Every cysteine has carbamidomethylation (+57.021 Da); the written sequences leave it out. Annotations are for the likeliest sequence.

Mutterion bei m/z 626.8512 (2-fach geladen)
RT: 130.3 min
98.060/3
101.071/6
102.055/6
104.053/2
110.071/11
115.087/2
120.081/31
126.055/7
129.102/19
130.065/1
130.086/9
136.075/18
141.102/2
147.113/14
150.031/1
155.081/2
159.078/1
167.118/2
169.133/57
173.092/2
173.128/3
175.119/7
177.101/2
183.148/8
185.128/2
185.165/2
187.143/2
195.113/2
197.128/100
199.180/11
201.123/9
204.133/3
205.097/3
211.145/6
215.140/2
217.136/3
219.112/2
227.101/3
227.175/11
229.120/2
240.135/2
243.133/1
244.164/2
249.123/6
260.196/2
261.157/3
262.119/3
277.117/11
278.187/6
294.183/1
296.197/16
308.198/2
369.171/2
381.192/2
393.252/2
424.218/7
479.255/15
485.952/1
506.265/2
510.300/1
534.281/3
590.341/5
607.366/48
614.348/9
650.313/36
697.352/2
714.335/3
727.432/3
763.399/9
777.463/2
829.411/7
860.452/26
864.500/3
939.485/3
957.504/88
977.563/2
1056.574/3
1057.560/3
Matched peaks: 147.11 is y1 | 204.13 is y2 | 261.16 is y3 | 424.22 is y4 | 650.31 is y6 | 763.40 is y7 | 860.45 is y8 | 957.50 is y9 | 479.26 is y9^2 | 1056.57 is y10 | 197.13 is b2 | 296.20 is b3 | 393.25 is b4 | 129.10 is y1-H2O | 130.09 is y1-NH3 | 939.49 is y9-H2O | 278.19 is b3-H2O | 169.13 is a2 | 167.12 is int. PP-CO | 183.15 is int. PL-CO | 195.11 is int. PP | 211.15 is int. PL | 227.10 is int. PE | 294.18 is int. PVP | 308.20 is int. PPL | 697.35 is int. PPLPEY | 102.06 is imm. E | 136.08 is imm. Y
Peptide candidates:
  VPVPPLPEYGGK	0.99
Chemical formula: C60H93N13O16 | Monoisotopic mass: 1251.6863 Da | Error: +1.2 ppm | Intensity explained: 65% | Backbone bonds with an ion: 9 of 11 | From protein: ATP synthase peripheral stalk subunit b, mitochondrial (ATP5PB, P24539) | Protein positions: 42-53 | Taxon: Homo sapiens

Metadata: Sample species: Homo sapiens. Conditions of this sample: material: cell line; strain: OVSAHO. Peptide fragmentation: HCD.